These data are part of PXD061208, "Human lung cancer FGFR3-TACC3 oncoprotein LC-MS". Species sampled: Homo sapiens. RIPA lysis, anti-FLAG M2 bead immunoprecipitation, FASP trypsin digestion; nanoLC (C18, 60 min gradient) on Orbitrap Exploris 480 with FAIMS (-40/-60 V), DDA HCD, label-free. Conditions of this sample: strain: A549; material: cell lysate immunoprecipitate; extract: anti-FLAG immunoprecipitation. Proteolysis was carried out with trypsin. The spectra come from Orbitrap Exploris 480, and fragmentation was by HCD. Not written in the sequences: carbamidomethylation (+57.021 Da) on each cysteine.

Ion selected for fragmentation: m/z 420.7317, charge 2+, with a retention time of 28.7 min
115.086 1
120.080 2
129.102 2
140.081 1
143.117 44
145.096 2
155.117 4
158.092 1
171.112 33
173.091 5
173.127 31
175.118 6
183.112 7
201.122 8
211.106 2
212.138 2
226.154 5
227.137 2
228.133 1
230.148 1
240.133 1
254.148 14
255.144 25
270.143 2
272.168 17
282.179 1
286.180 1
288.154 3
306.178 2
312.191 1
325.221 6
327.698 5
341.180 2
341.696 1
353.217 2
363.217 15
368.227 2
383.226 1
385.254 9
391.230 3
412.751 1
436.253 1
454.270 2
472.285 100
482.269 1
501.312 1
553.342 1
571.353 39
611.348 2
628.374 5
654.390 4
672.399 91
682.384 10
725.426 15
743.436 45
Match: KPDDIPR
Confidence: 80%
Peak annotations:
175.118  y_1
272.168  y_2
385.254  y_3
226.154  b_2
341.180  b_3
158.092  y_1-NH3
255.144  y_2-NH3
368.227  y_3-NH3
482.269  y_4-H2O